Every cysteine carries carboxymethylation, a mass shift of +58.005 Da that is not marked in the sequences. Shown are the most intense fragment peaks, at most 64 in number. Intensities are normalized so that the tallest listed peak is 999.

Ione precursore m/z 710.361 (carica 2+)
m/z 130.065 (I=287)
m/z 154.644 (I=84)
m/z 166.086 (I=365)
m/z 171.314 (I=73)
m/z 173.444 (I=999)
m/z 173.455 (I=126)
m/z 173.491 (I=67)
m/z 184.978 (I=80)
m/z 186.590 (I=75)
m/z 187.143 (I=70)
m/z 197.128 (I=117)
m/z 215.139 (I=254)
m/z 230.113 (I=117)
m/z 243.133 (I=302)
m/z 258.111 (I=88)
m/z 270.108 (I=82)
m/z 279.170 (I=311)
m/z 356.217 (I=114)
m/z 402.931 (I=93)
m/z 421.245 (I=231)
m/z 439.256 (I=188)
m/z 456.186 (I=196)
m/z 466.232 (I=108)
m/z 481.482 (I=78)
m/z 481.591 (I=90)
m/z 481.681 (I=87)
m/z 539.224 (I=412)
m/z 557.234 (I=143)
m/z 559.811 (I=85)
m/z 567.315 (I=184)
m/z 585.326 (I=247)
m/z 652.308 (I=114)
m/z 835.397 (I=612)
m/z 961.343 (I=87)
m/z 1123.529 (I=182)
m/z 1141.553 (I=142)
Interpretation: ELLTQPGDWTLF (0.90)
Mods: none
Elemental formula: C67H98N14O20
Explained intensity: 47%
Bonds covered: 5 of 11
From protein: Periostin (POSTN, Q15063)
Position in protein: 523-534
Organism: Homo sapiens
Precursor neutral mass: 1418.707 Da
Peptide ends: one end was not made by the enzyme
Assignments: 166.086 y1+ | 215.139 a2+ | 230.113 internal TQ | 243.133 b2+ | 270.108 internal PGD | 279.170 y2+ | 356.217 b3+ | 439.256 b4-H2O+ | 456.186 internal PGDW | 557.234 internal PGDWT | 567.315 b5-H2O+ | 585.326 b5+ | 835.397 y7+ | 1141.553 b10+

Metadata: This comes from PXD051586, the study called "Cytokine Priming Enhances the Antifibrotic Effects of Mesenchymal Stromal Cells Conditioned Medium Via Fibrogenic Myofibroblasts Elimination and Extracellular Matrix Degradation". Organism of origin: Homo sapiens. Recorded for this sample: strain: adipose-derived mesenchymal stromal cells; material: conditioned medium; treatment: none (resting); extract: proteins retained on 3 kDa filter. Cleavage enzyme: trypsin. The peptides were measured on Orbitrap Fusion.